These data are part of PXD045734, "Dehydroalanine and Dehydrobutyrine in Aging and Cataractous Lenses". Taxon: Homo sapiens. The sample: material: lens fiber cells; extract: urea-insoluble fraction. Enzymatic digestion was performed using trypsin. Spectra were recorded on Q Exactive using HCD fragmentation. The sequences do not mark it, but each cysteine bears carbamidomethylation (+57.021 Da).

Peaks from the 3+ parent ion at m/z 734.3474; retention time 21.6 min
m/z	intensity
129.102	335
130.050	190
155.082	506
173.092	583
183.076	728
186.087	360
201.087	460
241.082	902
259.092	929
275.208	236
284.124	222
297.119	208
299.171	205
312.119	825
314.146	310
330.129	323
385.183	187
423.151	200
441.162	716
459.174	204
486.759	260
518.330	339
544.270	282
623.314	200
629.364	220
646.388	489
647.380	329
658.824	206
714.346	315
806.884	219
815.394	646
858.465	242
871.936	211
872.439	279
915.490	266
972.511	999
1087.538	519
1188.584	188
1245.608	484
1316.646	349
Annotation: y10 (972.511) | internal-EE (259.092) | internal-EE-H2O (241.082) | b3-H2O (312.119) | b2-H2O (183.076) | b4-H2O (441.162) | y17++ (815.394) | a2 (173.092) | y11 (1087.538) | internal-GP (155.082) | y6 (646.388) | y13 (1245.608) | b2 (201.087) | internal-GQ (186.087) | y14 (1316.646) | y5 (518.330) | y1-H2O (129.102) | b3 (330.129) | y15-NH3++ (714.346) | internal-GQQ (314.146) | y11++ (544.270) | y18++ iso1 (872.439) | y9 (915.490) | y10++ (486.759) | y8 (858.465) | y2 (275.208) | y6-NH3 (629.364) | y17-NH3++ (806.884) | y18++ (871.936) | y14++ (658.824) | internal-LGQ (299.171) | b4 (459.174) | y12 (1188.584) | internal-GQQA (385.183)
Likeliest peptide: EAEELGQQAGTN[Deamidated]GGPDQGSVKK, probability 99%
Calculated mass: 2200.0244 Da | Precursor mass error: -1.8 ppm | Intensity explained: 91% | Backbone bonds with an ion: 14 of 21 | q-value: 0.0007 | Taxon: Homo sapiens | Neutral mass: 2200.020 Da | Order taken from the database: E1-A2, G6-Q8, P15-D16, G18-V20